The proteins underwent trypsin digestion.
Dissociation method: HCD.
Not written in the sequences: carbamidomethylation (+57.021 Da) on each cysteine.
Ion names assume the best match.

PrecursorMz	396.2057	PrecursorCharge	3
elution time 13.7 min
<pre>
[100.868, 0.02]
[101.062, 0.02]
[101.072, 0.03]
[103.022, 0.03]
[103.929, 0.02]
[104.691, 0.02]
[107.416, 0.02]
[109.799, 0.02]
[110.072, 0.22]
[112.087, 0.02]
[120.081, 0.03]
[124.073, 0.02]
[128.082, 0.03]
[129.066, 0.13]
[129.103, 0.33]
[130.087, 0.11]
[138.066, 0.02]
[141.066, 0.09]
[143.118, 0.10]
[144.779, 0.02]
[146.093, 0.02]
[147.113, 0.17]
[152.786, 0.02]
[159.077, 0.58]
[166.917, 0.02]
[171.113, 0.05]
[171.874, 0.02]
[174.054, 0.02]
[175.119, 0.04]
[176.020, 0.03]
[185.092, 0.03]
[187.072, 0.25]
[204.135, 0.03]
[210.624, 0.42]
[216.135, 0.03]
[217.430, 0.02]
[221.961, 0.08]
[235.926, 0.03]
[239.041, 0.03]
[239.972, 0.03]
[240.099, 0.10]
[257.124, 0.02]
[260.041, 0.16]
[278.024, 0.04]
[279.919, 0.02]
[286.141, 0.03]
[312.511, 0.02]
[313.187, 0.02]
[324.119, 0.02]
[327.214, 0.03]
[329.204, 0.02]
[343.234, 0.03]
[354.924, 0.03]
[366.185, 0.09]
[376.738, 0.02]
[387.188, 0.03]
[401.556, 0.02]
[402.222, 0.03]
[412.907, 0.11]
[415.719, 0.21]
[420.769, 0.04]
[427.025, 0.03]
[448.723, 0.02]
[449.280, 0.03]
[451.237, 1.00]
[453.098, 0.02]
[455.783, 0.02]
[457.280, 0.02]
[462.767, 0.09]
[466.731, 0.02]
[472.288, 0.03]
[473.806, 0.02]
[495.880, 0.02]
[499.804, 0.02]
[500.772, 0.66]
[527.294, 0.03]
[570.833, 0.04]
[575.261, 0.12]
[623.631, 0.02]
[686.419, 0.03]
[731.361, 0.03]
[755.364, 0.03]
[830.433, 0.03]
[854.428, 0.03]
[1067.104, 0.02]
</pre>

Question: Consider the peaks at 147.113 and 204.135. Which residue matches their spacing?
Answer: Gap 57.022: glycine (G), residue mass 57.021.

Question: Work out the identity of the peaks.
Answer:
  451.237 y_9++
  500.772 y_10++
  159.077 a_2
  129.103 y_1-H2O
  187.072 b_2
  415.719 y_8++
  147.113 y_1
  575.261 y_6
  130.087 y_1-NH3
  143.118 internal AV-CO
  366.185 y_7++
  171.113 internal AV
  731.361 y_7
  830.433 y_8
  327.214 internal AVR
  286.141 b_3
  204.135 y_2
  112.087 Imm-R-NH3

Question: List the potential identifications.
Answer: DAVAVRPGGCGK (prob. 0.99)

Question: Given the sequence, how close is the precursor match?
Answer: Since the calculated m/z is 396.2048, the error works out to +2.4 ppm.

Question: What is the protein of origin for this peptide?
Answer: Trinucleotide repeat-containing gene 18 protein (TNRC18, O15417), residues 598 to 609.

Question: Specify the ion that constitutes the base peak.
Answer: m/z 451.237 is identified as y_9++, representing the last 9 residues (AVRPGGCGK), charge 2+.

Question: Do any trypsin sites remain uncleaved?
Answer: None were missed.